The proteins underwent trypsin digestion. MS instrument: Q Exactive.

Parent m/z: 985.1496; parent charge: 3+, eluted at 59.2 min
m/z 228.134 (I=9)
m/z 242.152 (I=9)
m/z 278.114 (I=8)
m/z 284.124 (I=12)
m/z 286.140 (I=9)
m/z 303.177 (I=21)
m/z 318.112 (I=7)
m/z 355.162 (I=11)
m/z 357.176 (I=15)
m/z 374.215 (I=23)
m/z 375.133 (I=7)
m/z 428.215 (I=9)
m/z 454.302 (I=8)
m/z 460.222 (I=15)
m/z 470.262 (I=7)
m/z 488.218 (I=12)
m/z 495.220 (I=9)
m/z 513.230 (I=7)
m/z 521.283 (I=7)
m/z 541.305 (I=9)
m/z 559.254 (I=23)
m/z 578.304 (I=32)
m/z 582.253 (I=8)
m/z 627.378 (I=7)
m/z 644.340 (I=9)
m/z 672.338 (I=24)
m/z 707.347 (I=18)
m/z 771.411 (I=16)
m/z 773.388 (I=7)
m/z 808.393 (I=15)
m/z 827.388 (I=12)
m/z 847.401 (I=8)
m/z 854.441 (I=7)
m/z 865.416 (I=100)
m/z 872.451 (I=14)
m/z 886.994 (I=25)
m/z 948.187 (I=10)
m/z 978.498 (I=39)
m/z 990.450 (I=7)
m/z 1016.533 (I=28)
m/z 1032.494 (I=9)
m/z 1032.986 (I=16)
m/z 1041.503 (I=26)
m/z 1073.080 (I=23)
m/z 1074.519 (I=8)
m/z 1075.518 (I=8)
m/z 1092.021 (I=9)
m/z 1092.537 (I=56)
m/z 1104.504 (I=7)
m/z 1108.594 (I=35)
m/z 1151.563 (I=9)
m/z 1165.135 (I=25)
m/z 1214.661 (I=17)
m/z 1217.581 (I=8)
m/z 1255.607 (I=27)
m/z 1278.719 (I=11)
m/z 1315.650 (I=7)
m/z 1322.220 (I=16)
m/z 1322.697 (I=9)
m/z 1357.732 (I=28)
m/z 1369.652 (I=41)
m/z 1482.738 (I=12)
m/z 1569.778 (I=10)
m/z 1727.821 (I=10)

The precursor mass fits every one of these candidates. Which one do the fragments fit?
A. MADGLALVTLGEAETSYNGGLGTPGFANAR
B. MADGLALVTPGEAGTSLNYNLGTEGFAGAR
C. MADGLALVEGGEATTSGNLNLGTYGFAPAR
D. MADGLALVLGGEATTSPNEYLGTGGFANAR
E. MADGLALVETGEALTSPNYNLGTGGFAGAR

B, which is MADGLALVTPGEAGTSLNYNLGTEGFAGAR.

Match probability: 0.99
Interpreted peaks:
m/z 228.134: internal-LN
m/z 242.152: internal-GLA
m/z 278.114: internal-NY
m/z 284.124: internal-PGE
m/z 286.140: internal-DGL
m/z 303.177: y(3)
m/z 318.112: b(3)
m/z 355.162: internal-PGEA
m/z 357.176: internal-ADGL
m/z 374.215: y(4)
m/z 375.133: b(4)
m/z 460.222: a(5)
m/z 488.218: b(5)
m/z 513.230: internal-PGEAGT
m/z 521.283: y(5)
m/z 559.254: b(6)
m/z 578.304: y(6)
m/z 644.340: a(7)
m/z 672.338: b(7)
m/z 707.347: y(7)
m/z 771.411: b(8)
m/z 808.393: y(8)
m/z 847.401: y(9)-H2O
m/z 854.441: b(9)-H2O
m/z 865.416: y(9)
m/z 872.451: b(9)
m/z 978.498: y(10)
m/z 1032.494: y(21)-H2O 2+
m/z 1032.986: y(21)-NH3 2+
m/z 1041.503: y(21) 2+
m/z 1075.518: y(11)-NH3
m/z 1092.021: y(22) 2+
m/z 1092.537: y(11)
m/z 1255.607: y(12)
m/z 1369.652: y(13)
m/z 1482.738: y(14)
m/z 1569.778: y(15)
m/z 1727.821: y(17)